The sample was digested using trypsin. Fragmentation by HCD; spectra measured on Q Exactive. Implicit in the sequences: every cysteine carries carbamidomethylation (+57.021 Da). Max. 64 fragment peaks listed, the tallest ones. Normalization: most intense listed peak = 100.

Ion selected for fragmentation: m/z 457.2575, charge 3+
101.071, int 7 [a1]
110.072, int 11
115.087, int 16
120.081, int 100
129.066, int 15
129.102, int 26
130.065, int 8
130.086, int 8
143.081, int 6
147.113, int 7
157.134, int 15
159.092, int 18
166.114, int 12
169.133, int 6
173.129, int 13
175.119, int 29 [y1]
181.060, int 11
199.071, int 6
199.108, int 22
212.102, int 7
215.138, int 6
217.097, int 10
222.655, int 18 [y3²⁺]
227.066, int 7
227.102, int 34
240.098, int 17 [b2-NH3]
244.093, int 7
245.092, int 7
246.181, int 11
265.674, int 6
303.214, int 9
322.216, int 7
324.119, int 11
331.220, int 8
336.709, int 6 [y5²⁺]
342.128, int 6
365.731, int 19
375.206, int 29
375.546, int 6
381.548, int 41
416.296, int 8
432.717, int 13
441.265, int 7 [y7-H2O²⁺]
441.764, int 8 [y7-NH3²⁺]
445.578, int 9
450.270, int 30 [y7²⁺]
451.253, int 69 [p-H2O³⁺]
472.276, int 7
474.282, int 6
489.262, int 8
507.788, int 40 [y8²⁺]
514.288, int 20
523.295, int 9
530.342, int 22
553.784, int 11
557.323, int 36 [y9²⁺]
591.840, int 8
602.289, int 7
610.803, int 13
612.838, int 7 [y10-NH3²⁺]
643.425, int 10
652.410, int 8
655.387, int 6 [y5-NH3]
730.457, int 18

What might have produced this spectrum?
QQVDQVLDRLR [confident]

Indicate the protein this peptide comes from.
Tubulin alpha chain (NEMVEDRAFT_v1g242597, A7S3G2), residues 113 to 123.